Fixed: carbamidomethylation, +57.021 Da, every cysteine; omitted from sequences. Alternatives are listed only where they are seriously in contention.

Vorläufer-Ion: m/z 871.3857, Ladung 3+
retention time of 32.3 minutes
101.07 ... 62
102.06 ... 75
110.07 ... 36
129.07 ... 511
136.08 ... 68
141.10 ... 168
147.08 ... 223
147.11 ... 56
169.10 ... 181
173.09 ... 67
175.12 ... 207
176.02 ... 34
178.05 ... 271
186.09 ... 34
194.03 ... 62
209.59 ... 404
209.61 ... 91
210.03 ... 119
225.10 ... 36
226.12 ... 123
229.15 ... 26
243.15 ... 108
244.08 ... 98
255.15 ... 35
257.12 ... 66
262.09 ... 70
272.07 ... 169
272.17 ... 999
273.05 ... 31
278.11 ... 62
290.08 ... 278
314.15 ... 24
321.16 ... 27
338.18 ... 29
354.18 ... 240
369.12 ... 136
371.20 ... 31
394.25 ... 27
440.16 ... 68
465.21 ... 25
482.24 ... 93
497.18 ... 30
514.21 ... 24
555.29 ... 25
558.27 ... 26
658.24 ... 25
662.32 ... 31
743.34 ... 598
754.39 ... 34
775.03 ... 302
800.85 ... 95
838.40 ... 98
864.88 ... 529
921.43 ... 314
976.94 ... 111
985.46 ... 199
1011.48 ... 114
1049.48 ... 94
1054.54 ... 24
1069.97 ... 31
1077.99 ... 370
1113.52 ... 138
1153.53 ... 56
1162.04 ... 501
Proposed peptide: ECPAGQQLGADGTCRPCPVGYYR [0.99]
Modifications: only the fixed ones | Share of listed intensity explained: 66% | Bond coverage: 14 of 22 | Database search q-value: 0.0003 | Neutral mass: 2611.135 Da
Peak assignments: 101.07 (Q immonium), 102.06 (a1), 129.07 (internal AG), 136.08 (Y immonium), 141.10 (internal PA-CO), 169.10 (internal PA), 175.12 (y1), 186.09 (internal GQ), 226.12 (internal PAG), 257.12 (internal QQ), 262.09 (a2), 272.07 (b2-H2O), 290.08 (b2), 314.15 (internal GQQ), 321.16 (y2-NH3), 338.18 (y2), 354.18 (internal PAGQ), 369.12 (b3-H2O), 440.16 (b4-H2O), 482.24 (internal PAGQQ), 497.18 (b5-H2O), 558.27 (y4), 743.34 (y12^2), 754.39 (y6), 775.03 (y21^3), 800.85 (y13^2), 864.88 (y15^2), 921.43 (y16^2), 976.94 (y17-NH3^2), 985.46 (y17^2), 1011.48 (y8), 1049.48 (y18^2), 1077.99 (y19^2), 1113.52 (y20^2), 1153.53 (y21-NH3^2), 1162.04 (y21^2)

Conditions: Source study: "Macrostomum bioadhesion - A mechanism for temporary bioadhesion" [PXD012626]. Sample origin: Macrostomum lignano. Sample details: strain: DV1; material: tail tissue; extract: deglycosylated. The sample was digested using trypsin. Acquired on Q Exactive with HCD.